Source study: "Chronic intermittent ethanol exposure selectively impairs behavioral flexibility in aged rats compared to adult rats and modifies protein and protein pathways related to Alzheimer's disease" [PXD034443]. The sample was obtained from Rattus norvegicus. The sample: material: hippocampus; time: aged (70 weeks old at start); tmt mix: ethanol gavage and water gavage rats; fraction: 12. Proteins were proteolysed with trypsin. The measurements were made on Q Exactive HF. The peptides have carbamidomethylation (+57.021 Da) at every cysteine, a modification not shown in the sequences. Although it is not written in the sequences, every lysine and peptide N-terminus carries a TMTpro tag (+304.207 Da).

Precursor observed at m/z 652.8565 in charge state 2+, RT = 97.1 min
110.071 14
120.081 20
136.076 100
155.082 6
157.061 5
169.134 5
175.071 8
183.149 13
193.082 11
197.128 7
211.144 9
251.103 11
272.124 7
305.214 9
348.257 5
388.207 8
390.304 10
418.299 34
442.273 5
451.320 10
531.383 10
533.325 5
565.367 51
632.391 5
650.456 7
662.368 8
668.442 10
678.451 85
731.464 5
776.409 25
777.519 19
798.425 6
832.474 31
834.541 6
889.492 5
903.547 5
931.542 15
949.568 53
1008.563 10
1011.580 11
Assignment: IFLVGDYSS
Probability: 99%
Calculated mass: 1303.6985 Da; Matched intensity: 64%; Cleavages seen: 7 of 8; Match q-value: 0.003; Protein: Synaptophysin (Syp, P07825); Neutral mass: 1303.698 Da; Order not shown by the fragments: none
Explained peaks: immonium F = 120.081; immonium Y = 136.076; y_2-H2O = 175.071; y_2 = 193.082; int. YS = 251.103; int. VGD = 272.124; whole tag = 305.214; a_1 = 390.304; b_1 = 418.299; b_2 = 565.367; a_3 = 650.456; b_3 = 678.451; b_4 = 777.519; b_5 = 834.541; b_6 = 949.568